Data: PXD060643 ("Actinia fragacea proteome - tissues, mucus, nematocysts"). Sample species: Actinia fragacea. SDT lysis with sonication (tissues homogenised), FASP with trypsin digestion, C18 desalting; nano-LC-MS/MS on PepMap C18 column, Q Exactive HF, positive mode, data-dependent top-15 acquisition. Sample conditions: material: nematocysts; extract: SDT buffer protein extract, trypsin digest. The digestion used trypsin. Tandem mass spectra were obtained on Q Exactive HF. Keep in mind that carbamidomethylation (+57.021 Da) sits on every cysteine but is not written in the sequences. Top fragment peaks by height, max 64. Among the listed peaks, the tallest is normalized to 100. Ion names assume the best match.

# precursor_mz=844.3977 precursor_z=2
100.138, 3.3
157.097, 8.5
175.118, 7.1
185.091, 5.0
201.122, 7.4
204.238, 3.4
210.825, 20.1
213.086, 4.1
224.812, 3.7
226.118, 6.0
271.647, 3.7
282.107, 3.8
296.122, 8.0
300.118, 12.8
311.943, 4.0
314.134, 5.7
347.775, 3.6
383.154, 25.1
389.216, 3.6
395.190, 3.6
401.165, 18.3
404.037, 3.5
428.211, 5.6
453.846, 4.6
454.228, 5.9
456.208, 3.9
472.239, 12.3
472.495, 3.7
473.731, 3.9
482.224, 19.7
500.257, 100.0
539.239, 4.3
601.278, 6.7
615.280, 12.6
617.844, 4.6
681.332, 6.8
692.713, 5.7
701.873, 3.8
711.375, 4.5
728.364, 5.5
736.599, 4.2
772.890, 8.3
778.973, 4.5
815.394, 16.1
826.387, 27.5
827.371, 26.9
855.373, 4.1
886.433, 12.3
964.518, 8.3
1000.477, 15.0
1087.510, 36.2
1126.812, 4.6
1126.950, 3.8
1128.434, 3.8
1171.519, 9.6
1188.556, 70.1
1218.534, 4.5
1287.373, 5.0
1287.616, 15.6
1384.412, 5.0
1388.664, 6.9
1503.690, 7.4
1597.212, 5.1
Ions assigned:
- 175.12: y1 +R
- 500.26: y4 +PNN
- 615.28: y5 +D
- 728.36: y6 +I
- 815.39: y7 +S
- 886.43: y8 +A
- 1000.48: y9 +N
- 1087.51: y10 +S
- 1188.56: y11 +T
- 1287.62: y12 +V
- 1388.66: y13 +T
- 1503.69: y14 +D
- 185.09: b2 +SP
- 300.12: b3 +D
- 401.17: b4 +T
- 601.28: b6 +VT
- 282.11: b3-18
- 383.15: b4-18
- 482.22: b5-18
- 855.37: b9-18
- 1171.52: b12-17
- 157.10: a2
- 201.12: internal TV
- 213.09: internal PD
- 296.12: internal PDT-18
- 314.13: internal PDT
Match: SPDTVTSNASIDPNNR
Assignment confidence: near certain
Modified residues: none; Precursor error: -0.0 ppm; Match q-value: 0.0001; Precursor neutral mass: 1686.781 Da; Order not shown by the fragments: S1-P2, P13-N15